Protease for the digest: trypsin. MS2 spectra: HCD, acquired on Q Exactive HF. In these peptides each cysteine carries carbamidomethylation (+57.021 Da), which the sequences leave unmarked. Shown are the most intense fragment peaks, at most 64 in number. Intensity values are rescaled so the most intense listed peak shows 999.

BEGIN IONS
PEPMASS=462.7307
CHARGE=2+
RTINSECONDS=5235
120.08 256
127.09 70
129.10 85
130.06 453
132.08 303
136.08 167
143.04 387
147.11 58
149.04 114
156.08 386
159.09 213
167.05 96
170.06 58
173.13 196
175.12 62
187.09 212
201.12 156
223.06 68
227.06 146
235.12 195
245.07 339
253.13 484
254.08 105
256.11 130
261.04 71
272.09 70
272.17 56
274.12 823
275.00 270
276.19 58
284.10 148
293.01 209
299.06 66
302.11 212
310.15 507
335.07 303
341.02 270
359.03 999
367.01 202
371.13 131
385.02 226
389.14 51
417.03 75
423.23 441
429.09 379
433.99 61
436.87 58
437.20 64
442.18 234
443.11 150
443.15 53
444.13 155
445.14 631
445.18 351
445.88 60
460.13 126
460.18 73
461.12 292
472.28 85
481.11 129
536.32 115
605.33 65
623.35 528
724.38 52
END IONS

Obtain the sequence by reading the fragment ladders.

Neutral mass 923.447 Da (precursor m/z 462.7307, 2+).

y ions: C-terminus first, starting mass water plus a proton (19.018):
y1 156.08: +137.06 = H
y2 253.13: +97.05 = P
y3 310.15: +57.02 = G
y4 423.23: +113.08 = L/I
y5 536.32: +113.09 = L/I
y6 623.35: +87.03 = S
The whole peptide (MH+) lies 301.10 above the last y ion, matching a gap, perhaps D + W

b-ion series, N-terminus onward, starting at 1.007 (a proton):
b2 302.11: +301.10 = a gap, perhaps D + W
b3 389.14: +87.03 = S

These singly charged ions give only part of the sequence: {301.10}SLLGPH. Any L could be I.

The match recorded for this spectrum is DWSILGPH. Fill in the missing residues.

The gap of 301.10 is DW, calculated 301.106.
Its calculated mass is 923.450 Da, and the precursor gives 923.447.

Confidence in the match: secure, 99%
Ion assignments:
- y1, 156.08
- imm. W, 159.09
- y2-18, 235.12
- y2, 253.13
- a2, 274.12
- b2-18, 284.10
- b2, 302.11
- y3, 310.15
- b3-18, 371.13
- b3, 389.14
- y4, 423.23
- y5, 536.32
- y6-18, 605.33
- y6, 623.35